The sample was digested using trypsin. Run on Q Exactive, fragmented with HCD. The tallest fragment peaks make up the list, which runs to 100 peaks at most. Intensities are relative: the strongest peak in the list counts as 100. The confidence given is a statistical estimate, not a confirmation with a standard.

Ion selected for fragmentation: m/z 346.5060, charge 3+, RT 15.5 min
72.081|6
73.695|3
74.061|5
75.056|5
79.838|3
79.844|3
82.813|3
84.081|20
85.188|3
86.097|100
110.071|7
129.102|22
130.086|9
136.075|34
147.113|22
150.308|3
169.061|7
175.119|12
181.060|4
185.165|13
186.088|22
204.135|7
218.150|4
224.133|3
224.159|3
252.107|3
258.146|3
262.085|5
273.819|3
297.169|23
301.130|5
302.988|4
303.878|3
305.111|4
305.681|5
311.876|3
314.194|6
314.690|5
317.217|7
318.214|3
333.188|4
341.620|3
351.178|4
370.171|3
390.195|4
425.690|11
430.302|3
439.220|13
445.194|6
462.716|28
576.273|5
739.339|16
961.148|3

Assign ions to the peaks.
147.113 is y1+ +K, 74.061 is y1++, 439.220 is y3+ +YE, 576.273 is y4+ +H, 739.339 is y5+ +Y, 370.171 is y5++, 462.716 is y7++ +GQ, 129.102 is y1-H2O+, 130.086 is y1-NH3+, 258.146 is y2-H2O+, 425.690 is y6-NH3++, 186.088 is int GQ, 301.130 is int YH, 84.081 is imm(K-NH3), 86.097 is imm(L/I), 110.071 is imm(H), 136.075 is imm(Y)

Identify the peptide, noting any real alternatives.
IGQYHYEK, probability 0.98

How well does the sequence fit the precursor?
The m/z calculates to 346.5065, so the error is -1.6 ppm.